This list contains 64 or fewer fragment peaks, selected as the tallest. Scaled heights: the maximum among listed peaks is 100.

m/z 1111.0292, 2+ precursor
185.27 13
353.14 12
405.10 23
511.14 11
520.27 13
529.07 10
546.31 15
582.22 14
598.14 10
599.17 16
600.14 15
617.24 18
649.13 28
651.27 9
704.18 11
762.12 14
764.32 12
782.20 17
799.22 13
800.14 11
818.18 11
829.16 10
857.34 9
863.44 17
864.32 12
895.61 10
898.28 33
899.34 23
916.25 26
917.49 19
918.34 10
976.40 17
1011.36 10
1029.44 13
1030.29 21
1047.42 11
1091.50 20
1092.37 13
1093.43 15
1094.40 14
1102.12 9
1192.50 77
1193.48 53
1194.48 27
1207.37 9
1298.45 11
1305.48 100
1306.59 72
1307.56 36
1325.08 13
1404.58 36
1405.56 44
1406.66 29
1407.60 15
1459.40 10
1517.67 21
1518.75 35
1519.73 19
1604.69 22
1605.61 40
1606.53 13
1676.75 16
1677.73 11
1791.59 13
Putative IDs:
- GGSDNDASLVITDLTLEDYGR(+10.01) (confidence 99%)
PTMs: a heavy SILAC label on R21
Calculated monoisotopic mass: 2220.0422 Da
Precursor error: +0.8 ppm
Bond coverage: 10 of 20
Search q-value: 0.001
Organism: Sus scrofa
Peaks accounted for:
* 405.10 = y3+
* 649.13 = y5+
* 762.12 = y6+
* 976.40 = y8+
* 1091.50 = y9+
* 1192.50 = y10+
* 1305.48 = y11+
* 1404.58 = y12+
* 1517.67 = y13+
* 1604.69 = y14+
* 704.18 = b8+
* 916.25 = b10+
* 1029.44 = b11+
* 529.07 = b6-NH3+
* 599.17 = b7-H2O+
* 799.22 = b9-H2O+
* 898.28 = b10-H2O+
* 1011.36 = b11-H2O+
* 1102.12 = p-H2O++
* 899.34 = b10-H2O+ iso1
* 1092.37 = y9+ iso1
* 1193.48 = y10+ iso1
* 1306.59 = y11+ iso1

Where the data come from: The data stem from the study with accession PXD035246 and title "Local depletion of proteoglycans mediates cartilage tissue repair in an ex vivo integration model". The sample originates from Sus scrofa domesticus. Sample details: material: articular cartilage explant; medium: SILAC DMEM with 10% dialyzed FBS, heavy arginine and lysine. The protein sample was treated with trypsin for digestion. Instrument = Orbitrap Fusion Lumos; fragmentation = HCD. Fragments were measured at unit resolution, so match them within 0.5 m/z.